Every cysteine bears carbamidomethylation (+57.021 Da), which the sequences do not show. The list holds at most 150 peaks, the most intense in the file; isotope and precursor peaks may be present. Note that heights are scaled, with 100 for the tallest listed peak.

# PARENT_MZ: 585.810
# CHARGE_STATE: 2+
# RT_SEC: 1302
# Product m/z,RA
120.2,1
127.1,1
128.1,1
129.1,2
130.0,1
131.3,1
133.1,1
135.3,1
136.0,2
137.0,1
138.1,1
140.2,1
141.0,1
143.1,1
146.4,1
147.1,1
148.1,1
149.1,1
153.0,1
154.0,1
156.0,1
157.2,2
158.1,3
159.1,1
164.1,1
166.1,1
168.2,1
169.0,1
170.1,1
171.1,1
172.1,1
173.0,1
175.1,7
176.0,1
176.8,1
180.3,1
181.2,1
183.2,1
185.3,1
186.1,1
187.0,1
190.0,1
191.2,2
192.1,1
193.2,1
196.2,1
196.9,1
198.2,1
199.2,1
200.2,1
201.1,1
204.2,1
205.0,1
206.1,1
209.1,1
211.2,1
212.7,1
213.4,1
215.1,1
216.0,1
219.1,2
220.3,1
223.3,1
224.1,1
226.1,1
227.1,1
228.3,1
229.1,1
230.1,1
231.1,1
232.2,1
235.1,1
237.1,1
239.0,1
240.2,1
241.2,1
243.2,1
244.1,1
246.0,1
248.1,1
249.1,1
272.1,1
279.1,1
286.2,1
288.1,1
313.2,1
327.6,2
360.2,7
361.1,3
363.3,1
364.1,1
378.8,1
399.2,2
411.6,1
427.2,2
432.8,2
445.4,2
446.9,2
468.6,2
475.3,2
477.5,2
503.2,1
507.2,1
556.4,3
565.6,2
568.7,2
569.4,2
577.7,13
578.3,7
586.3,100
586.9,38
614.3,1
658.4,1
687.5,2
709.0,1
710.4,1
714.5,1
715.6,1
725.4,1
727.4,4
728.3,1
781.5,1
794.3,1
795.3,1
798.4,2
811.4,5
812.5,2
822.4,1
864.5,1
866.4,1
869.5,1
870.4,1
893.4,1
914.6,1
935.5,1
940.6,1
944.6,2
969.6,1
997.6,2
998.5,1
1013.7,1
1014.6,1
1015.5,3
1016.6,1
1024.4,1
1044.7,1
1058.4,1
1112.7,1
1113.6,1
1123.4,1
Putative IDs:
1) AFAHLRDQGR - 0.99
Elemental formula: C50H79N19O14
Calculated mass: 1169.6054 Da
Share of listed intensity explained: 20%
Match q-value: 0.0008
Protein: Aldo-keto reductase MSMEG_2408/MSMEI_2347 (MSMEG_2408, A0QV10)
Residues: 122-131
Measured neutral mass: 1169.605 Da
Residues whose order the peaks leave open: A1-F2, A3-H4, L5-R6
Labelled peaks: 120.2: imm F | 157.2: y1-H2O | 158.1: y1-NH3 | 175.1: y1 | 191.2: a2 | 201.1: b2-H2O | 215.1: y2-NH3 | 219.1: b2 | 232.2: y2 | 272.1: b3-H2O | 360.2: y3 | 399.2: a4 | 427.2: b4 | 475.3: y4 | 577.7: precursor-NH3++ | 614.3: y5-NH3 | 727.4: y6-NH3 | 728.3: y6-NH3 isotope | 794.3: b7-NH3 | 811.4: b7 | 812.5: b7 isotope | 935.5: y8-NH3

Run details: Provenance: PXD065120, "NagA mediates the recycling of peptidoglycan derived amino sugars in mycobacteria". Sample: Mycolicibacterium smegmatis. Recorded for this sample: material: whole cells; medium: Middlebrook 7H9; time: mid-exponential phase (OD600 0.8); genotype: wild type. Protein digestion was performed with trypsin. These spectra were measured on Orbitrap Fusion. Fragments were measured at unit resolution, so match them within 0.5 m/z.